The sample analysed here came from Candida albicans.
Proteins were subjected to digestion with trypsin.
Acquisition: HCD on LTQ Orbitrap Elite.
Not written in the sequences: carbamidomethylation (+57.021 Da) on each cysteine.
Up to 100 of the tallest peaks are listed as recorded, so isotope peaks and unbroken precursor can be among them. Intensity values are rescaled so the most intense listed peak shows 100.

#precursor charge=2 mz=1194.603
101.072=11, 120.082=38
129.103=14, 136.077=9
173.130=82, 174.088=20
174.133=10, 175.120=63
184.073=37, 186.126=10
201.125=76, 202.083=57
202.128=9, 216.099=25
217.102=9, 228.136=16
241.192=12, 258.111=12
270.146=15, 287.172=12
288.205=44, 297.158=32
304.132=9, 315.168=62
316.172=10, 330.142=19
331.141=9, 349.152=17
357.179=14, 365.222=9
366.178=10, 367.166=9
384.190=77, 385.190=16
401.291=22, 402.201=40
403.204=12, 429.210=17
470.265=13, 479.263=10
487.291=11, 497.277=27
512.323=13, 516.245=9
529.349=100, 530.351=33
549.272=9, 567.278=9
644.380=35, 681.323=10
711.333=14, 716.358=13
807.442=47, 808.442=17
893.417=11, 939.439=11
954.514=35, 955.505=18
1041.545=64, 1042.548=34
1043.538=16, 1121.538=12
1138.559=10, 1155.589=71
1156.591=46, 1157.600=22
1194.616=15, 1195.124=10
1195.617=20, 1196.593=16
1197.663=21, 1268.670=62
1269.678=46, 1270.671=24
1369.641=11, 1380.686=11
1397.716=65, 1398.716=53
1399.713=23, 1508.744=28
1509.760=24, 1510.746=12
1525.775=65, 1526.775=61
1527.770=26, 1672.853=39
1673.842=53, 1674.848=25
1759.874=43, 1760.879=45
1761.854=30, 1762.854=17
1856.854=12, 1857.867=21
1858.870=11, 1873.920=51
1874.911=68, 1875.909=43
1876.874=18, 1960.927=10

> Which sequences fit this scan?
{"SINSLNSFQELNSFYDQILR": "99%"}

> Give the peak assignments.
* 175.120 = y_1
* 288.205 = y_2
* 401.291 = y_3
* 529.349 = y_4
* 644.380 = y_5
* 807.442 = y_6
* 954.514 = y_7
* 1041.545 = y_8
* 1155.589 = y_9
* 1268.670 = y_10
* 1397.716 = y_11
* 1525.775 = y_12
* 1672.853 = y_13
* 1759.874 = y_14
* 1873.920 = y_15
* 201.125 = b_2
* 315.168 = b_3
* 402.201 = b_4
* 716.358 = b_7
* 512.323 = y_4-17
* 1138.559 = y_9-17
* 1380.686 = y_11-17
* 1508.744 = y_12-17
* 297.158 = b_3-18
* 384.190 = b_4-18
* 497.277 = b_5-18
* 173.130 = a_2
* 287.172 = a_3
* 174.088 = int(NS-28)
* 184.073 = int(NS-18)
* 202.083 = int(NS)
* 228.136 = int(IN)
* 258.111 = int(QE)
* 331.141 = int(NSF-18)
* 349.152 = int(NSF)
* 357.179 = int(ELN)
* 429.210 = int(NSLN)
* 470.265 = int(DQIL)
* 101.072 = Imm-Q
* 120.082 = Imm-F
* 136.077 = Imm-Y
* 174.133 = a_2 M+1
* 202.128 = b_2 M+1
* 316.172 = b_3 M+1
* 385.190 = b_4-18 M+1
* 403.204 = b_4 M+1
* 530.351 = y_4 M+1
* 808.442 = y_6 M+1
* 1042.548 = y_8 M+1
* 1156.591 = y_9 M+1
* 1157.600 = y_9 M+2
* 1269.678 = y_10 M+1
* 1270.671 = y_10 M+2
* 1398.716 = y_11 M+1
* 1399.713 = y_11 M+2
* 1509.760 = y_12-17 M+1
* 1526.775 = y_12 M+1
* 1527.770 = y_12 M+2
* 1760.879 = y_14 M+1
* 1874.911 = y_15 M+1
* 1875.909 = y_15 M+2